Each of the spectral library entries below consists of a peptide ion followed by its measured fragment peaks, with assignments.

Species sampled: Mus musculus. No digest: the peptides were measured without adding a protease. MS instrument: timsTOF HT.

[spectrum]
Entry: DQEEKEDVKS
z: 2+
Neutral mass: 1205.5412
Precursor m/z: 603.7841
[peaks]
mz:227.075 ab:45
mz:234.144 ab:23 y2+
mz:235.153 ab:60
mz:281.091 ab:33
mz:292.124 ab:31
mz:307.109 ab:23
mz:315.210 ab:22
mz:333.208 ab:32 y3+
mz:333.220 ab:22
mz:357.110 ab:33
mz:364.029 ab:25
mz:369.175 ab:20
mz:372.623 ab:37
mz:375.061 ab:20
mz:393.535 ab:38
mz:413.661 ab:46
mz:414.216 ab:24
mz:425.201 ab:36
mz:425.659 ab:28
mz:434.171 ab:25
mz:448.245 ab:24 y4+
mz:464.223 ab:28
mz:472.037 ab:31
mz:472.176 ab:25
mz:474.684 ab:36
mz:475.195 ab:35
mz:487.208 ab:47 b8++
mz:537.752 ab:62 y9-NH3++
mz:542.252 ab:32 b9-H2O++
mz:545.731 ab:55
mz:546.264 ab:69 y9++
mz:551.251 ab:26 b9++
mz:551.756 ab:34 b9++ M+1
mz:560.257 ab:26 y5-NH3+
mz:560.267 ab:33
mz:564.288 ab:25
mz:577.294 ab:25 y5+
mz:586.896 ab:29
mz:594.778 ab:29 parent-H2O++
mz:600.335 ab:34
mz:625.047 ab:94
mz:631.117 ab:21
mz:632.272 ab:28
mz:705.373 ab:25 y6+
mz:730.392 ab:22
mz:760.324 ab:26
mz:794.967 ab:26
mz:826.354 ab:25
mz:835.439 ab:24
mz:849.015 ab:26
mz:856.339 ab:23 b7-H2O+
mz:858.427 ab:38
mz:859.420 ab:21
mz:862.269 ab:40
mz:874.339 ab:88 b7+
mz:892.368 ab:24
mz:939.380 ab:24
mz:957.247 ab:23
mz:963.465 ab:66 y8+
mz:973.405 ab:73
mz:973.417 ab:21 b8+
mz:973.426 ab:23
mz:973.444 ab:24
mz:974.421 ab:100
How sure: high, 99%

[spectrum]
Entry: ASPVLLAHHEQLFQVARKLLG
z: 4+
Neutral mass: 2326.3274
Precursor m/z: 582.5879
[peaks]
mz:446.165 ab:7
mz:479.632 ab:7
mz:499.294 ab:8
mz:513.283 ab:8
mz:513.631 ab:8 y13+++
mz:513.790 ab:8
mz:521.305 ab:9
mz:525.164 ab:7
mz:531.047 ab:8
mz:534.814 ab:8
mz:538.821 ab:10
mz:543.076 ab:100 y19++++
mz:543.315 ab:8
mz:543.325 ab:91 y19++++ M+1
mz:543.341 ab:11
mz:559.317 ab:24 y14+++
mz:569.826 ab:7
mz:570.329 ab:7
mz:570.815 ab:8
mz:578.588 ab:9
mz:586.401 ab:7 y5+
mz:591.344 ab:8
mz:603.410 ab:7
mz:609.328 ab:15
mz:615.023 ab:8
mz:620.692 ab:33 y16+++
mz:621.011 ab:8
mz:621.036 ab:19
mz:621.824 ab:7
mz:624.044 ab:8
mz:642.866 ab:8
mz:652.383 ab:7
mz:657.315 ab:8
mz:657.446 ab:9 y6+
mz:658.377 ab:11
mz:658.389 ab:54 y17+++
mz:658.698 ab:9
mz:661.056 ab:10
mz:673.970 ab:8
mz:676.385 ab:10
mz:677.080 ab:7
mz:691.409 ab:35 y18+++
mz:691.423 ab:7
mz:691.561 ab:7
mz:692.077 ab:32
mz:701.387 ab:8
mz:701.411 ab:7 y12++
mz:701.916 ab:12 y12++ M+1
mz:723.765 ab:16 y19+++
mz:724.095 ab:58
mz:724.463 ab:8
mz:724.759 ab:35
mz:756.506 ab:37 y7+
mz:769.944 ab:11 y13++
mz:837.486 ab:9
mz:838.478 ab:8 y14++
mz:873.982 ab:10 y15++
mz:885.572 ab:8
mz:930.540 ab:8 y16++
mz:931.533 ab:9
mz:942.515 ab:10
mz:987.586 ab:15
mz:987.599 ab:9
mz:1031.635 ab:8 y9+
How sure: high, 99%

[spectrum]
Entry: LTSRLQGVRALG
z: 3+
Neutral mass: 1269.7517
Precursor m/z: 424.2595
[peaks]
mz:296.182 ab:3
mz:297.698 ab:3
mz:304.050 ab:3
mz:344.594 ab:4
mz:345.191 ab:2 internal TSR
mz:365.622 ab:3
mz:367.207 ab:2
mz:403.922 ab:5
mz:405.226 ab:2
mz:416.265 ab:2 y4+
mz:430.291 ab:3
mz:447.236 ab:2
mz:458.099 ab:2
mz:464.759 ab:3
mz:469.805 ab:3
mz:470.248 ab:2
mz:471.788 ab:2
mz:477.273 ab:3
mz:485.308 ab:2 y9++
mz:497.320 ab:2
mz:505.776 ab:2
mz:514.306 ab:3
mz:520.320 ab:2
mz:527.833 ab:2
mz:528.820 ab:43 y10++
mz:534.848 ab:2
mz:537.334 ab:3
mz:539.807 ab:2
mz:542.325 ab:2
mz:542.831 ab:3
mz:557.330 ab:7
mz:560.311 ab:2
mz:564.320 ab:2
mz:570.337 ab:4 y11-H2O++
mz:570.830 ab:6 y11-NH3++
mz:570.846 ab:7
mz:572.355 ab:6 y6+
mz:575.329 ab:3
mz:575.355 ab:3
mz:579.197 ab:2
mz:579.344 ab:100 y11++
mz:579.494 ab:3
mz:579.857 ab:2
mz:580.361 ab:4
mz:580.368 ab:5
mz:584.319 ab:4
mz:584.333 ab:9
mz:584.367 ab:3
mz:584.853 ab:2
mz:587.168 ab:2
mz:592.148 ab:2
mz:600.229 ab:2
mz:613.374 ab:3
mz:621.839 ab:3
mz:643.346 ab:2
mz:643.356 ab:2
mz:676.396 ab:2
mz:693.414 ab:2
mz:700.419 ab:3 y7+
mz:716.347 ab:2
mz:735.378 ab:2
mz:759.443 ab:2
mz:813.490 ab:3 y8+
mz:963.513 ab:2
How sure: high, 99%